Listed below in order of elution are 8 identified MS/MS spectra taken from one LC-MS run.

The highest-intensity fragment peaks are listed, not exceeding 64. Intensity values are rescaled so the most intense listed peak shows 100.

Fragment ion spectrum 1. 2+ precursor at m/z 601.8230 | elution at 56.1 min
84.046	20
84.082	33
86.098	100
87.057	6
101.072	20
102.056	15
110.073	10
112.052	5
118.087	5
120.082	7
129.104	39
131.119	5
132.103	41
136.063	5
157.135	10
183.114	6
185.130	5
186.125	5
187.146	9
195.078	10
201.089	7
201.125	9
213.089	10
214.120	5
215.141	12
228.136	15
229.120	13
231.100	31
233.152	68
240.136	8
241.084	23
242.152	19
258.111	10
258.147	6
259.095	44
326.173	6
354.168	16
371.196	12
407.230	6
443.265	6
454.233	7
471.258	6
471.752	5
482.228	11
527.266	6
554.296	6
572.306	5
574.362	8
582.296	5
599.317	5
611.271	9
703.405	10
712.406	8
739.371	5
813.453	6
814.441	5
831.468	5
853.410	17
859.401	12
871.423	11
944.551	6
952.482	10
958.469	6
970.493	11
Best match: EELQEKNVTL, high
Precursor error: +10.3 ppm | From protein: Kinesin-like protein KIF20B (KIF20B, Q96Q89) | Location: 1126-1135 | Observed mass: 1201.631 Da
Marked peaks:
84.046	20	imm(E-H2O)
84.082	33	imm(K-NH3)
86.098	100	imm(L/I)
87.057	6	imm(N)
101.072	20	imm(Q)
102.056	15	a1
110.073	10	?
112.052	5	?
118.087	5	?
120.082	7	?
129.104	39	?
131.119	5	?
132.103	41	y1
136.063	5	?
157.135	10	?
183.114	6	internal-VT-H2O
185.130	5	?
186.125	5	internal-NV-CO
187.146	9	?
195.078	10	?
201.089	7	?
201.125	9	internal-VT
213.089	10	?
214.120	5	internal-NV
215.141	12	y2-H2O
228.136	15	?
229.120	13	?
231.100	31	a2
233.152	68	y2
240.136	8	internal-EK-H2O
241.084	23	b2-H2O
242.152	19	internal-LQ
258.111	10	internal-QE
258.147	6	internal-EK
259.095	44	b2
326.173	6	?
354.168	16	b3-H2O
371.196	12	internal-ELQ
407.230	6	y7-H2O^2
443.265	6	internal-KNVT
454.233	7	?
471.258	6	internal-EKNV
471.752	5	?
482.228	11	b4-H2O
527.266	6	b9-H2O^2
554.296	6	?
572.306	5	?
574.362	8	y5
582.296	5	?
599.317	5	?
611.271	9	b5-H2O
703.405	10	y6
712.406	8	?
739.371	5	b6-H2O
813.453	6	y7-H2O
814.441	5	y7-NH3
831.468	5	y7
853.410	17	b7-H2O
859.401	12	?
871.423	11	b7
944.551	6	y8
952.482	10	b8-H2O
958.469	6	?
970.493	11	b8

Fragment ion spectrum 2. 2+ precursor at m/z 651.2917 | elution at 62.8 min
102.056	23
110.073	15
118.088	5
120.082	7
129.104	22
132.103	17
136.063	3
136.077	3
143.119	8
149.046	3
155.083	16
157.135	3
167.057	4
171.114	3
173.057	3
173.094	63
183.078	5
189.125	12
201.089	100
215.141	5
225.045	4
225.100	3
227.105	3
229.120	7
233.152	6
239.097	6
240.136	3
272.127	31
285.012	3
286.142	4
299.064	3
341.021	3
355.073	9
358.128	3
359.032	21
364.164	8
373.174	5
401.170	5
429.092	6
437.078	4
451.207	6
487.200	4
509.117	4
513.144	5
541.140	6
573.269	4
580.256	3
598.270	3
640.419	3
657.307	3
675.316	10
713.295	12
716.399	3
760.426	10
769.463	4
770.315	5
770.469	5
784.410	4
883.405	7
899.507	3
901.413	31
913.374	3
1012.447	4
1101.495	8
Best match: AEAEPEHSFDGL, high
Precursor error: +9.0 ppm | From protein: Plectin (PLEC, Q15149) | Location: 2775-2786 | Observed mass: 1300.569 Da
Marked peaks:
102.056	23	imm(E)
110.073	15	imm(H)
118.088	5	?
120.082	7	imm(F)
129.104	22	?
132.103	17	y1
136.063	3	?
136.077	3	?
143.119	8	?
149.046	3	?
155.083	16	?
157.135	3	?
167.057	4	?
171.114	3	y2-H2O
173.057	3	internal-DG
173.094	63	a2
183.078	5	b2-H2O
189.125	12	y2
201.089	100	b2
215.141	5	?
225.045	4	?
225.100	3	internal-HS
227.105	3	internal-EP
229.120	7	?
233.152	6	?
239.097	6	?
240.136	3	?
272.127	31	b3
285.012	3	?
286.142	4	y3-H2O
299.064	3	?
341.021	3	?
355.073	9	?
358.128	3	?
359.032	21	?
364.164	8	internal-PEH
373.174	5	a4
401.170	5	b4
429.092	6	?
437.078	4	?
451.207	6	?
487.200	4	internal-HSFD
509.117	4	?
513.144	5	?
541.140	6	?
573.269	4	?
580.256	3	?
598.270	3	internal-PEHSF
640.419	3	?
657.307	3	y6-H2O
675.316	10	y6
713.295	12	internal-PEHSFD
716.399	3	?
760.426	10	?
769.463	4	?
770.315	5	?
770.469	5	?
784.410	4	?
883.405	7	y8-H2O
899.507	3	?
901.413	31	y8
913.374	3	?
1012.447	4	y9-H2O
1101.495	8	y10

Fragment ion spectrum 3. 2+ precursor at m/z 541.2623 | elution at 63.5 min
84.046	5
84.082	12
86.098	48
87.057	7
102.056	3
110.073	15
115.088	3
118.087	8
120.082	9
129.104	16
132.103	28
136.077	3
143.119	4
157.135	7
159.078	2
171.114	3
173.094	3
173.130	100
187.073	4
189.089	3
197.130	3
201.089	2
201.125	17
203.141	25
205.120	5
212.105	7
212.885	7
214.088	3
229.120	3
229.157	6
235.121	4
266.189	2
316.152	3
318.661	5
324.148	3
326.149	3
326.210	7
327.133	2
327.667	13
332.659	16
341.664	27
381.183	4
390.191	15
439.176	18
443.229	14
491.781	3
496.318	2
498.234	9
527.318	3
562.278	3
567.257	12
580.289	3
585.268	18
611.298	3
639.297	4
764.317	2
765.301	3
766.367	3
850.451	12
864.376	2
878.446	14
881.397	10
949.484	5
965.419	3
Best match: SLDWHPNNV, high
Precursor error: +10.3 ppm | Observed mass: 1080.510 Da
Marked peaks:
84.046	5	?
84.082	12	?
86.098	48	imm(L/I)
87.057	7	imm(N)
102.056	3	?
110.073	15	imm(H)
115.088	3	?
118.087	8	y1
120.082	9	?
129.104	16	?
132.103	28	?
136.077	3	?
143.119	4	?
157.135	7	?
159.078	2	?
171.114	3	?
173.094	3	?
173.130	100	a2
187.073	4	?
189.089	3	?
197.130	3	?
201.089	2	?
201.125	17	b2
203.141	25	?
205.120	5	?
212.105	7	?
212.885	7	?
214.088	3	?
229.120	3	?
229.157	6	?
235.121	4	?
266.189	2	?
316.152	3	b3
318.661	5	?
324.148	3	?
326.149	3	internal-PNN
326.210	7	?
327.133	2	?
327.667	13	?
332.659	16	?
341.664	27	?
381.183	4	?
390.191	15	?
439.176	18	internal-DWH
443.229	14	y4
491.781	3	?
496.318	2	?
498.234	9	?
527.318	3	?
562.278	3	?
567.257	12	?
580.289	3	y5
585.268	18	?
611.298	3	a5
639.297	4	b5
764.317	2	?
765.301	3	?
766.367	3	y6
850.451	12	?
864.376	2	y7-NH3
878.446	14	?
881.397	10	y7
949.484	5	?
965.419	3	?

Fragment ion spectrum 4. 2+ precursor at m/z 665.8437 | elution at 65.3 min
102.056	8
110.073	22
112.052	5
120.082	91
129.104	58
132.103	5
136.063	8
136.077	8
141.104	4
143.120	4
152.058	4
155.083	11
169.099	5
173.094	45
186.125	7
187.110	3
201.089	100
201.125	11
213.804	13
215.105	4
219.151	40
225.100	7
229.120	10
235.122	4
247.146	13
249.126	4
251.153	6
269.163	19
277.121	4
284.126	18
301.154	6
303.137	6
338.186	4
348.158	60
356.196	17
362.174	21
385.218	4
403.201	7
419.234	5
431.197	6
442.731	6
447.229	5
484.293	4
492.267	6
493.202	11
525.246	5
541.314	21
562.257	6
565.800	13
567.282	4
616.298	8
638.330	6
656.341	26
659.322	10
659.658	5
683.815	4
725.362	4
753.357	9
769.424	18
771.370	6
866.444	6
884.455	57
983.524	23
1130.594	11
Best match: AEFVDIDGKSHL, high
Precursor error: +12.3 ppm | From protein: Leucine-rich repeat LGI family member 2 (LGI2, Q8N0V4) | Location: 376-387 | Observed mass: 1329.673 Da
Marked peaks:
102.056	8	imm(E)
110.073	22	imm(H)
112.052	5	?
120.082	91	imm(F)
129.104	58	?
132.103	5	y1
136.063	8	?
136.077	8	?
141.104	4	?
143.120	4	?
152.058	4	?
155.083	11	?
169.099	5	?
173.094	45	a2
186.125	7	internal-GK
187.110	3	internal-VD-CO
201.089	100	b2
201.125	11	internal-DI-CO
213.804	13	?
215.105	4	internal-VD
219.151	40	internal-FV-CO
225.100	7	internal-SH
229.120	10	internal-DI
235.122	4	?
247.146	13	internal-FV
249.126	4	internal-EF-CO
251.153	6	y2-H2O
269.163	19	y2
277.121	4	internal-EF
284.126	18	?
301.154	6	internal-DGK
303.137	6	?
338.186	4	y3-H2O
348.158	60	b3
356.196	17	y3
362.174	21	internal-FVD
385.218	4	y7^2
403.201	7	?
419.234	5	a4
431.197	6	?
442.731	6	y8^2
447.229	5	b4
484.293	4	y4
492.267	6	y9^2
493.202	11	?
525.246	5	?
541.314	21	y5
562.257	6	b5
565.800	13	y10^2
567.282	4	?
616.298	8	?
638.330	6	y6-H2O
656.341	26	y6
659.322	10	?
659.658	5	?
683.815	4	?
725.362	4	?
753.357	9	?
769.424	18	y7
771.370	6	?
866.444	6	y8-H2O
884.455	57	y8
983.524	23	y9
1130.594	11	y10

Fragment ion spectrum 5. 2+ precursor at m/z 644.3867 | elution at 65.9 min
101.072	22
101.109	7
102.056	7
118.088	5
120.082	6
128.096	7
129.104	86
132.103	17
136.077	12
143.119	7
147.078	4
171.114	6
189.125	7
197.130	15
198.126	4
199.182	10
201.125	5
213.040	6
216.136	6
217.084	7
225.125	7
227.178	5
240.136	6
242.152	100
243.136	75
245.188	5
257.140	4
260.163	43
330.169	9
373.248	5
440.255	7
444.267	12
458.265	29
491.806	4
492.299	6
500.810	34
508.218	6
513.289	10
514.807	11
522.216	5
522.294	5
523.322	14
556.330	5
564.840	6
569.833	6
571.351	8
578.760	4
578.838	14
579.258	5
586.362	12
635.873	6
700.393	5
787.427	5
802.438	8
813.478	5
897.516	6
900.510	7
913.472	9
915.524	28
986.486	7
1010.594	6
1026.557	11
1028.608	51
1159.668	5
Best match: KSLEKSELIQL, high
Precursor error: +11.1 ppm | From protein: Exocyst complex component 7 (EXOC7, Q9UPT5) | Location: 586-596 | Observed mass: 1286.759 Da
Marked peaks:
101.072	22	imm(Q)
101.109	7	a1
102.056	7	imm(E)
118.088	5	?
120.082	6	?
128.096	7	?
129.104	86	?
132.103	17	y1
136.077	12	?
143.119	7	?
147.078	4	?
171.114	6	?
189.125	7	?
197.130	15	?
198.126	4	b2-H2O
199.182	10	internal-LI-CO
201.125	5	internal-SL
213.040	6	?
216.136	6	b2
217.084	7	internal-SE
225.125	7	?
227.178	5	internal-LI
240.136	6	?
242.152	100	y2-H2O
243.136	75	y2-NH3
245.188	5	?
257.140	4	?
260.163	43	y2
330.169	9	internal-SLE
373.248	5	y3
440.255	7	b4-H2O
444.267	12	?
458.265	29	b4
491.806	4	?
492.299	6	?
500.810	34	?
508.218	6	?
513.289	10	?
514.807	11	b9^2
522.216	5	?
522.294	5	?
523.322	14	?
556.330	5	?
564.840	6	?
569.833	6	b10-H2O^2
571.351	8	?
578.760	4	?
578.838	14	b10^2
579.258	5	?
586.362	12	b5
635.873	6	precursor-NH3^2
700.393	5	?
787.427	5	?
802.438	8	b7
813.478	5	y7-NH3
897.516	6	b8-H2O
900.510	7	?
913.472	9	?
915.524	28	b8
986.486	7	?
1010.594	6	b9-H2O
1026.557	11	?
1028.608	51	b9
1159.668	5	y10

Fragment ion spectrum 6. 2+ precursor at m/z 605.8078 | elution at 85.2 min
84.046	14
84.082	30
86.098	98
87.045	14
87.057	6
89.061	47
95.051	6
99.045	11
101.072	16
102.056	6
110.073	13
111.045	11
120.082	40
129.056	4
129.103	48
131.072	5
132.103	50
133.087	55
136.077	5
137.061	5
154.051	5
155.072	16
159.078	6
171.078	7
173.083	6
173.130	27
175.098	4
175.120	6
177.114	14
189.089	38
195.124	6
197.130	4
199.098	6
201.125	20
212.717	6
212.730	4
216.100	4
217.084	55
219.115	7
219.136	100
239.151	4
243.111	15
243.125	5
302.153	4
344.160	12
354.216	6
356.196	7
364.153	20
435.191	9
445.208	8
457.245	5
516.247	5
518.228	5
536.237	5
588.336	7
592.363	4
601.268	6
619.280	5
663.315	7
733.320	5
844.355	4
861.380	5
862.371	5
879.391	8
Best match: SEFATTNQISL, high
Precursor error: +11.0 ppm | From protein: COMM domain-containing protein 7 (COMMD7, Q86VX2) | Location: 55-65 | Observed mass: 1209.601 Da
Marked peaks:
84.046	14	imm(E-H2O)
84.082	30	?
86.098	98	imm(L/I)
87.045	14	?
87.057	6	imm(N)
89.061	47	?
95.051	6	?
99.045	11	?
101.072	16	imm(Q)
102.056	6	imm(E)
110.073	13	?
111.045	11	?
120.082	40	imm(F)
129.056	4	?
129.103	48	?
131.072	5	?
132.103	50	y1
133.087	55	?
136.077	5	?
137.061	5	?
154.051	5	?
155.072	16	?
159.078	6	?
171.078	7	?
173.083	6	?
173.130	27	?
175.098	4	?
175.120	6	?
177.114	14	?
189.089	38	a2
195.124	6	?
197.130	4	?
199.098	6	?
201.125	20	y2-H2O
212.717	6	?
212.730	4	?
216.100	4	internal-TN
217.084	55	b2
219.115	7	internal-FA
219.136	100	y2
239.151	4	?
243.111	15	internal-NQ
243.125	5	?
302.153	4	?
344.160	12	internal-TNQ
354.216	6	?
356.196	7	internal-NQI
364.153	20	b3
435.191	9	b4
445.208	8	internal-TTNQ
457.245	5	internal-TNQI
516.247	5	?
518.228	5	b5-H2O
536.237	5	b5
588.336	7	?
592.363	4	?
601.268	6	?
619.280	5	b6-H2O
663.315	7	?
733.320	5	b7-H2O
844.355	4	?
861.380	5	b8-H2O
862.371	5	b8-NH3
879.391	8	b8

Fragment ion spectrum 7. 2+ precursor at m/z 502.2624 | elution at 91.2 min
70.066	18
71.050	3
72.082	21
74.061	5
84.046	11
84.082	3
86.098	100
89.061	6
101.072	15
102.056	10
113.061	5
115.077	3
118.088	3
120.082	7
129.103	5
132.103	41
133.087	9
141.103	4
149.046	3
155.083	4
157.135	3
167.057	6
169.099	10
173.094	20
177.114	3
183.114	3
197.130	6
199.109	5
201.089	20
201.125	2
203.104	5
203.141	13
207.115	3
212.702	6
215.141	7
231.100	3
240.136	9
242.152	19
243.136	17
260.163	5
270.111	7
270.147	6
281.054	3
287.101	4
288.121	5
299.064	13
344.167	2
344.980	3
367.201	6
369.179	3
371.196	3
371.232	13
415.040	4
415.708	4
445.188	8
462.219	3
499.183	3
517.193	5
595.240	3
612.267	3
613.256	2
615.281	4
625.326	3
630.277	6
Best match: AESFPTPAAL, high
Precursor error: +8.0 ppm | From protein: Insulinoma-associated protein 1 (INSM1, Q01101) | Location: 128-137 | Observed mass: 1002.510 Da
Marked peaks:
70.066	18	imm(P)
71.050	3	?
72.082	21	?
74.061	5	imm(T)
84.046	11	imm(E-H2O)
84.082	3	?
86.098	100	imm(L/I)
89.061	6	?
101.072	15	?
102.056	10	imm(E)
113.061	5	?
115.077	3	?
118.088	3	?
120.082	7	imm(F)
129.103	5	?
132.103	41	y1
133.087	9	?
141.103	4	internal-PA-CO
149.046	3	?
155.083	4	?
157.135	3	?
167.057	6	?
169.099	10	internal-PA
173.094	20	a2
177.114	3	?
183.114	3	?
197.130	6	?
199.109	5	internal-PT
201.089	20	b2
201.125	2	?
203.104	5	?
203.141	13	y2
207.115	3	?
212.702	6	?
215.141	7	?
231.100	3	?
240.136	9	internal-PAA
242.152	19	?
243.136	17	?
260.163	5	?
270.111	7	b3-H2O
270.147	6	internal-TPA
281.054	3	?
287.101	4	?
288.121	5	b3
299.064	13	?
344.167	2	?
344.980	3	?
367.201	6	internal-PTPA
369.179	3	?
371.196	3	?
371.232	13	y4
415.040	4	?
415.708	4	?
445.188	8	?
462.219	3	?
499.183	3	?
517.193	5	?
595.240	3	?
612.267	3	?
613.256	2	?
615.281	4	b6-H2O
625.326	3	?
630.277	6	?

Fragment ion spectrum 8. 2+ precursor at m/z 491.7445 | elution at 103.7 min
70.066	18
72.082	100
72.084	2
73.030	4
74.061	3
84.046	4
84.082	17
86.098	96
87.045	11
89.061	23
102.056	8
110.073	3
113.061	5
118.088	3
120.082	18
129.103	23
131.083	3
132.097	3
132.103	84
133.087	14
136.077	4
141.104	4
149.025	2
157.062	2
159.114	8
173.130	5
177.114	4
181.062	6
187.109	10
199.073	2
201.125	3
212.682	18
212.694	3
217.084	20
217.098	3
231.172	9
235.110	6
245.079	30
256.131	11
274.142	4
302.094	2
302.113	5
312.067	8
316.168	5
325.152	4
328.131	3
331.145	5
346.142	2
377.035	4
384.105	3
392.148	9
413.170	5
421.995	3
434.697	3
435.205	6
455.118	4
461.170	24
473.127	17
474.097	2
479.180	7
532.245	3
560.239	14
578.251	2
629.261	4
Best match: DEFSVSSVL, high
Precursor error: +9.1 ppm | From protein: Serine/threonine-protein kinase MRCK beta (CDC42BPB, Q9Y5S2) | Location: 1152-1160 | Observed mass: 981.474 Da
Marked peaks:
70.066	18	?
72.082	100	imm(V)
72.084	2	?
73.030	4	?
74.061	3	?
84.046	4	imm(E-H2O)
84.082	17	?
86.098	96	imm(L/I)
87.045	11	?
89.061	23	?
102.056	8	imm(E)
110.073	3	?
113.061	5	?
118.088	3	?
120.082	18	imm(F)
129.103	23	?
131.083	3	?
132.097	3	?
132.103	84	y1
133.087	14	?
136.077	4	?
141.104	4	?
149.025	2	?
157.062	2	?
159.114	8	internal-SV-CO
173.130	5	?
177.114	4	?
181.062	6	?
187.109	10	internal-SV
199.073	2	?
201.125	3	?
212.682	18	?
212.694	3	?
217.084	20	a2
217.098	3	internal-FS-H2O
231.172	9	y2
235.110	6	internal-FS
245.079	30	b2
256.131	11	internal-SVS-H2O
274.142	4	internal-SVS
302.094	2	?
302.113	5	?
312.067	8	?
316.168	5	?
325.152	4	?
328.131	3	?
331.145	5	?
346.142	2	?
377.035	4	?
384.105	3	?
392.148	9	b3
413.170	5	?
421.995	3	?
434.697	3	?
435.205	6	?
455.118	4	?
461.170	24	b4-H2O
473.127	17	?
474.097	2	?
479.180	7	b4
532.245	3	?
560.239	14	b5-H2O
578.251	2	b5
629.261	4	?

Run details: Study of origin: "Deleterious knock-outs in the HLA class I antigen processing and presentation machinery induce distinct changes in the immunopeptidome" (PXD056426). Species sampled: Homo sapiens. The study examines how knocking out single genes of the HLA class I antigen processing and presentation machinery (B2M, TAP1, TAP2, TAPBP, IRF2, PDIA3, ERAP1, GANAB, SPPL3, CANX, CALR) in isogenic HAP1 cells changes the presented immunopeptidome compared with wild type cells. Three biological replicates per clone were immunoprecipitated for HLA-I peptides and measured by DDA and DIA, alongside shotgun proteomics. HLA-I complexes immunoprecipitated with cross-linked W6/32 antibody from 10^8 cells, C18 desalting, iRT spike-in; Easy-nLC 1200 with 450 mm C18 column, 120 min gradient, Q Exactive HF-X, DDA Top20 and DIA. The sample: strain: HAP1; material: cultured cells; extract: HLA class I immunopeptides (W6/32 immunoprecipitation). No protease was added before measurement. These are HCD spectra.